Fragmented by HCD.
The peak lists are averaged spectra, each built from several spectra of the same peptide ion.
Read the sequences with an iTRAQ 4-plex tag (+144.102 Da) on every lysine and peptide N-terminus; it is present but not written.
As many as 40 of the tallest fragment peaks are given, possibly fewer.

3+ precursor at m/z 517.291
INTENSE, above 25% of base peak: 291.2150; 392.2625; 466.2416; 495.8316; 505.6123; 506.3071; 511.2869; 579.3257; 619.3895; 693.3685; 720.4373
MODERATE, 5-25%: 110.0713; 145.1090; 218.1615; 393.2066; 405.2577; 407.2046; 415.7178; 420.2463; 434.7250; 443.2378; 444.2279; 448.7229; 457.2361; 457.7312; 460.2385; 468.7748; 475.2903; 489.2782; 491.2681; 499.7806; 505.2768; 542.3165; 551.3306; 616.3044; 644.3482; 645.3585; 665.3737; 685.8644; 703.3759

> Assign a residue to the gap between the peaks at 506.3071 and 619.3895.
It works out to 113.0824, which fits leucine or isoleucine (L/I) (residue mass 113.0841).

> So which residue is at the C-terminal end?
Lysine, i.e. K.

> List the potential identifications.
TYGINHTINTK
Certainty: 0.99

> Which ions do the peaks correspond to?
immonium H at 110.0713; cleaved tag at 145.1090; a1 at 218.1615; y1 at 291.2150; y2 at 392.2625; b6-NH3++ at 407.2046; b6++ at 415.7178; y6-H2O++ at 420.2463; b7-H2O++ at 457.2361; b7-NH3++ at 457.7312; b3 at 466.2416; y3-NH3 at 489.2782; y3 at 506.3071; precursor-H2O+++ at 511.2869; a4 at 551.3306; b4 at 579.3257; y4 at 619.3895; y10-NH3++ at 644.3482; a5 at 665.3737; b5 at 693.3685; y5 at 720.4373

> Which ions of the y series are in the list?
y1, y2, y3, y4 and y5.

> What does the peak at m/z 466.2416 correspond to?
m/z 466.2416 = b3; the first 3 residues (TYG), charge 1+.

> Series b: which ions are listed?
b3, b4, b5 and b6.